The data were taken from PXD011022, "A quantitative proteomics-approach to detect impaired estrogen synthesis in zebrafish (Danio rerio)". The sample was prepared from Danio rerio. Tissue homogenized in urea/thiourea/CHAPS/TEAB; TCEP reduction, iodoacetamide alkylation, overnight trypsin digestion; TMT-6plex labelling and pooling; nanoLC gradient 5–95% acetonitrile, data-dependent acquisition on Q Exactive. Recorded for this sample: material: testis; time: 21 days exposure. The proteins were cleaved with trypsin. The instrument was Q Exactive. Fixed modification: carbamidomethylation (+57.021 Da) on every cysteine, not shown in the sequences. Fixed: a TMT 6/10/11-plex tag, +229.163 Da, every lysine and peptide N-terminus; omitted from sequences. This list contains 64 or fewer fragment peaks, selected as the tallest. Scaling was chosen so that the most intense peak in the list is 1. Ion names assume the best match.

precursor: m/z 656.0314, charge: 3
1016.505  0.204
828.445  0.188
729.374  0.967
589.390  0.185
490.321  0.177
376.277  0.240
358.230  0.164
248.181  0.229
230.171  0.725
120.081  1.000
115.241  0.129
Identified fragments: y1 +K at 376.277 | y2 +N at 490.321 | y3 +V at 589.390 | b1 +Q at 358.230 | b4 +QQD at 729.374 | b5 +V at 828.445 | b7 +MG at 1016.505 | imm(F) at 120.081 | whole tag at 230.171
Possible sequences: {"QQQDVMGFLTVNK": "almost certain"}
Molecular formula: C81[13C]8H146N20[15N]2O25S; Theoretical neutral mass: 1965.0759 Da; Precursor mass error: -1.8 ppm; Backbone bonds with an ion: 7 of 12; Protein's organism: Danio rerio; Residues whose order the peaks leave open: Q2-D4, M6-G7, F8-T10